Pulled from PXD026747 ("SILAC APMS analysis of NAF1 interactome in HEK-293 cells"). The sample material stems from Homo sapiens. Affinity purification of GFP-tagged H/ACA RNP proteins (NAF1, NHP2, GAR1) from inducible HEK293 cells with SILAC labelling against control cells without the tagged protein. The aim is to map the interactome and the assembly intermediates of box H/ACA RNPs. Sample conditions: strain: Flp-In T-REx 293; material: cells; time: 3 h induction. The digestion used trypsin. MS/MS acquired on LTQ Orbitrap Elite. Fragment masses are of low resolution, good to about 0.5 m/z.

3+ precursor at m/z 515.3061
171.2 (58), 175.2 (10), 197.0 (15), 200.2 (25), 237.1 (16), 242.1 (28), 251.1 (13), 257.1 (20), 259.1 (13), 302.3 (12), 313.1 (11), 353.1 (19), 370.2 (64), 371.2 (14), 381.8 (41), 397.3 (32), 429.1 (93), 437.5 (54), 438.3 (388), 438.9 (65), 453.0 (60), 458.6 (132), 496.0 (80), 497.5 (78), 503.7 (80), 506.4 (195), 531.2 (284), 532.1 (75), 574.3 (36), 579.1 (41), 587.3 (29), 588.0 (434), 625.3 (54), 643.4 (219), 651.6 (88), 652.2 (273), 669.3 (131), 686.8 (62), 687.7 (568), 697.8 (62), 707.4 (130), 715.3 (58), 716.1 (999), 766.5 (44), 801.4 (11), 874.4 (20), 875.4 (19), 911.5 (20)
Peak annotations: 716.1 y13++, 687.7 y12++, 588.0 y10++, 438.3 y7++, 531.2 y9++, 652.2 y11++, 643.4 y11-NH3++ or y11-H2O++, 458.6 y12+++, 669.3 b7, 707.4 y13-NH3++ or y13-H2O++, 429.1 y7-H2O++ or y11-H2O+++, 496.0 y8++, 370.2 b4, 171.2 b2, 625.3 y5, 381.8 y6++, 574.3 b11++, 397.3 y3, 242.1 b3, 371.2 b4 M+1
Peptide: LGAQLADLHLDNK(+4)K(+4)
Est. probability: 99%
Mods: a SILAC label on K13 and a SILAC label on K14 | Chemical formula: C67H106[2H]8N20O21 | Calculated monoisotopic mass: 1542.8970 Da | Mass error: -0.3 ppm | Matched intensity: 77% | Bond coverage: 10 of 13 | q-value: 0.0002 | Protein: Ketosamine-3-kinase (FN3KRP, Q9HA64) | Position in protein: 103-116 | Order not shown by the fragments: L10-D11, N12-K14